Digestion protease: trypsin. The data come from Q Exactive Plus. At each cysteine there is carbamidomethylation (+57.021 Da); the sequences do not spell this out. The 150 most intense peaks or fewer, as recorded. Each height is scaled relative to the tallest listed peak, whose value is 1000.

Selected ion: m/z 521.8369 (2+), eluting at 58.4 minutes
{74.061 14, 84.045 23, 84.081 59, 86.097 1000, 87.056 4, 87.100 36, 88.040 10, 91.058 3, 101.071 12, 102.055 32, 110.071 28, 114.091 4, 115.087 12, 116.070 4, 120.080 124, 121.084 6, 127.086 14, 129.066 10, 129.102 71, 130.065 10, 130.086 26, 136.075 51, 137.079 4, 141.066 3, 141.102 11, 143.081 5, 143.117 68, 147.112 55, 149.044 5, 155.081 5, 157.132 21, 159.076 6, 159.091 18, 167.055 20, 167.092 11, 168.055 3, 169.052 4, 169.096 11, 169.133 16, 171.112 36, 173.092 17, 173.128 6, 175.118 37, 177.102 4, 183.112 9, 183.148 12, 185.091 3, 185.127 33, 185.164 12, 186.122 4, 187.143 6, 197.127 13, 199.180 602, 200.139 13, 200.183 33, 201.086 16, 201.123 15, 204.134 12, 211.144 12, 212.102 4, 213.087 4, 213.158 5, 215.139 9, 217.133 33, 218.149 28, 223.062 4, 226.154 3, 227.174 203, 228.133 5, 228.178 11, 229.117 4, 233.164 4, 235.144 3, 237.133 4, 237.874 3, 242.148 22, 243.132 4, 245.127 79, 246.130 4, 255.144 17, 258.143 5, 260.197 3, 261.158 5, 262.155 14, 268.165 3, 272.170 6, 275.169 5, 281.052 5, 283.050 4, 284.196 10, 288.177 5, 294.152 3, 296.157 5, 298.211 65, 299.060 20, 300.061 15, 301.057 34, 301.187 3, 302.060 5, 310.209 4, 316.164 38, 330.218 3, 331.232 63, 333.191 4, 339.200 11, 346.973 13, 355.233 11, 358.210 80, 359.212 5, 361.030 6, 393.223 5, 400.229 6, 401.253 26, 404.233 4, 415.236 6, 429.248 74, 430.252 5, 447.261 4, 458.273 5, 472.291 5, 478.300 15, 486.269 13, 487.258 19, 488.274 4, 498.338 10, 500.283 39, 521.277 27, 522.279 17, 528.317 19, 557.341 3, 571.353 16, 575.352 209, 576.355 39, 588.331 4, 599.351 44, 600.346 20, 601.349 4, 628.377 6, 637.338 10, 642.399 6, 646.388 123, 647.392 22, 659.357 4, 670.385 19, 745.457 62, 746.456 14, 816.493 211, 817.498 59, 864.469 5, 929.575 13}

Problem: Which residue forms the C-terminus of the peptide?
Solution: Lysine, written K.

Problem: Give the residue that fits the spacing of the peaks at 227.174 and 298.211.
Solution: The gap comes to 71.037. The residue that fits is alanine (A), residue mass 71.037.

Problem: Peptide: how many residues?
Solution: A total of 10 residues.

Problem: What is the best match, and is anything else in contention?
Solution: LIAVAPFLAK [very high]

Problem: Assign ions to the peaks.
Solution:
L/I immonium	86.097
a2	199.180
y8	816.493
y5	575.352
b2	227.174
F immonium	120.080
y6	646.388
internal-PFL	358.210
internal-PF	245.127
internal-APFL	429.248
y1-H2O	129.102
internal-AV-CO	143.117
b3	298.211
y3	331.232
y7	745.457
K-NH3 immonium	84.081
y8 M+1	817.498
y1	147.112
y5 M+1	576.355
internal-APF	316.164
L/I immonium M+1	87.100
internal-AV	171.112
internal-PF-CO	217.133
internal-IA	185.127
a2 M+1	200.183
y2	218.149
y1-NH3	130.086
y6 M+1	647.392
internal-AVA	242.148
internal-IA-CO	157.132
y2-NH3	201.123
y4	478.300
y7 M+1	746.456
y9	929.575
y2-H2O	200.139
internal-AP-CO	141.102
internal-IAVA	355.233
b2 M+1	228.178
internal-AP	169.096
internal-AVAP	339.200
internal-IAV	284.196
F immonium M+1	121.084
internal-FL	261.158
internal-APFL M+1	430.252
internal-PFL M+1	359.212
y5++	288.177
internal-FL-CO	233.164
internal-PF M+1	246.130
internal-VAP	268.165

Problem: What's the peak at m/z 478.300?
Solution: m/z 478.300, ion y4, the last 4 residues (FLAK), charge 1+.

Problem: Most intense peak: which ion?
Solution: The identity of the m/z 86.097 peak is L/I immonium: the immonium ion of leucine or isoleucine.

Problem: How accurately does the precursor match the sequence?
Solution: The calculated m/z is 521.8366, so the error is +0.6 ppm.